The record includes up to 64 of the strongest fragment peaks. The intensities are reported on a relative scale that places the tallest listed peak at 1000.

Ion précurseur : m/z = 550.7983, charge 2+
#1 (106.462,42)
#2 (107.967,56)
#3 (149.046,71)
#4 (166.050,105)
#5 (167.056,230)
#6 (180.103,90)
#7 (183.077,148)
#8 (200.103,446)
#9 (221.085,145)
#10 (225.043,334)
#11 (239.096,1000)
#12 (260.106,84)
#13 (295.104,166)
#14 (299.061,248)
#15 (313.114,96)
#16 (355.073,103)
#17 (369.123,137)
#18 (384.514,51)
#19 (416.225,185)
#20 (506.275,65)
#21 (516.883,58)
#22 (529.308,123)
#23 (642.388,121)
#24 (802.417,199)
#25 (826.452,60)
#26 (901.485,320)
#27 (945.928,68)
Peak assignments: 416.225 y4 | 529.308 y5 | 642.388 y6 | 802.417 y7 | 901.485 y8 | 200.103 b2 | 506.275 y9-H2O^2+ | 183.077 b2-NH3
Proposed peptides:
#1 AQVC[Carbamidomethyl]LISSSK[Label:13C(6)15N(2)] (99%)
Formula: C39[13C]6H81N11[15N]2O16S | Bonds covered: 5 of 9 | From protein: General transcription factor 3C polypeptide 3 (GTF3C3, Q9Y5Q9) | Position in protein: 571-580 | Taxon: Homo sapiens | Neutral mass: 1099.582 Da

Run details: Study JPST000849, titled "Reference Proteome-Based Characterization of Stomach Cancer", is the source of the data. The specimen is from Homo sapiens. Sample conditions: strain: SNU-5; material: cells; health: stomach cancer; fraction: fraction 7. The proteins were cleaved with trypsin. How were the spectra acquired? On Q Exactive, using HCD.